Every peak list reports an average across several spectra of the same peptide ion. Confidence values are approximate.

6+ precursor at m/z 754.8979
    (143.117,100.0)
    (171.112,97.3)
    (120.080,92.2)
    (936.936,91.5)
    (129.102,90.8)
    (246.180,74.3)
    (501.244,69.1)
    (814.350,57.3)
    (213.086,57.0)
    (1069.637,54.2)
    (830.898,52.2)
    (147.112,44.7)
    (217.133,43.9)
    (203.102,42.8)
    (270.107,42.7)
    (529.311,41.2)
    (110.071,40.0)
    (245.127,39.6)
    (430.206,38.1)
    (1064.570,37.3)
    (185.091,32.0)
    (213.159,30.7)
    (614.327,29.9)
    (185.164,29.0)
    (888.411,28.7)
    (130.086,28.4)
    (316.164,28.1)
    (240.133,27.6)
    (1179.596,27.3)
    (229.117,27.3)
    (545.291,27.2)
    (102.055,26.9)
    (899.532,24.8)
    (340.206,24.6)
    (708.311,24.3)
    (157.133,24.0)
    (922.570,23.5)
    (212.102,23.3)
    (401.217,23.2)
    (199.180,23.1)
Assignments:
| m/z | ion |
|---|---|
| 102.055 | imm(E) |
| 110.071 | imm(H) |
| 120.080 | imm(F) |
| 129.102 | y1-H2O |
| 130.086 | y1-NH3 |
| 143.117 | a2 |
| 147.112 | y1 |
| 171.112 | b2 |
| 185.091 | internal-PS |
| 185.164 | internal-VL-CO |
| 213.086 | internal-PD |
| 213.159 | internal-VL |
| 229.117 | internal-EV |
| 246.180 | y2 |
| 270.107 | internal-PDG |
| 401.217 | internal-PVGF |
| 545.291 | y5 |
| 830.898 | y15 2+ |
| 888.411 | y16 2+ |
| 922.570 | b10 |
| 936.936 | y17 2+ |
| 1064.570 | y9 |
| 1069.637 | b11 |
| 1179.596 | y10 |
Match: AVVASLKPVGFIASAIADGVTETEVLLPDGASEHDYSLRPSDVK (probable, 90%)
Modifications: none
Formula: C201H323N51O67
Calculated mass: 4523.3435 Da
Residues the ladder does not order: A1-V2, V3-G10, I12-L27, G30-H34, Y36-R39, P40-D42

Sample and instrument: The sample was obtained from Escherichia coli. Fragment ions were generated by HCD.